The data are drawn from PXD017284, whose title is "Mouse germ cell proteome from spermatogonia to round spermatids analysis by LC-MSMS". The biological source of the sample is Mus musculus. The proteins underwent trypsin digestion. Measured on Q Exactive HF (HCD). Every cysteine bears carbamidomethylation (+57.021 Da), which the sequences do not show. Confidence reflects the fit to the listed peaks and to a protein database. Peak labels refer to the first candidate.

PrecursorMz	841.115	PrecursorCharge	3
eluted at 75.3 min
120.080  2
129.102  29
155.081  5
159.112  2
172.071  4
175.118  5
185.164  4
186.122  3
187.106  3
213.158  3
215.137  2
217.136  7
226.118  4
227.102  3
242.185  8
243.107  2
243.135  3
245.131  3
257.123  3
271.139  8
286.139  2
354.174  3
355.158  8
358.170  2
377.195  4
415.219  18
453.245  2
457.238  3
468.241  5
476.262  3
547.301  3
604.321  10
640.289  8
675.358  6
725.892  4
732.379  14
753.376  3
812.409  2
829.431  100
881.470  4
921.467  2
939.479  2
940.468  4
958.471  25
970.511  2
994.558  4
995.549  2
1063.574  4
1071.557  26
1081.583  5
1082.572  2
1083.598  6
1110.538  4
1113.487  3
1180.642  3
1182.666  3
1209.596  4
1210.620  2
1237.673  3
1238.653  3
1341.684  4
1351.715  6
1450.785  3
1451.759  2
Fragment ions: y1 +R 175.118 | y3 +MA 377.195 | y4 +V 476.262 | y5 +A 547.301 | y6 +G 604.321 | y7 +A 675.358 | y8 +G 732.379 | y9 +P 829.431 | y9^2+ 415.219 | y10 +E 958.471 | y11 +L 1071.557 | y14 +GNV 1341.684 | b2 +LK 242.185 | b8 881.470 | b9 +I 994.558 | b10 +S 1081.583 | b11 +V 1180.642 | b12 +G 1237.673 | b13 +N 1351.715 | b14 +V 1450.785 | b14^2+ 725.892 | y9-NH3 812.409 | y10-H2O 940.468 | b10-H2O 1063.574 | internal PG 155.081 | internal SV-CO 159.112 | internal GN 172.071 | internal VL-CO 185.164 | internal SV 187.106 | internal VL 213.158 | internal LE-CO 215.137 | internal PGA 226.118 | internal PE 227.102 | internal LE 243.135 | internal GAGA 257.123 | internal VGN 271.139 | internal LGD 286.139 | internal PGAGA 354.174 | internal PEQ 355.158 | internal SVGN 358.170 | internal PGAGAV 453.245 | internal PEQL 468.241 | internal PEQLGD 640.289
What it could be:
#1 LKPEQLGDISVGNVLEPGAGAVMAR - confident
Modifications: none | Explained intensity: 79% | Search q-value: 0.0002 | Source protein: 3-ketoacyl-CoA thiolase A, peroxisomal (Acaa1a, Q921H8) | Position in protein: 78-102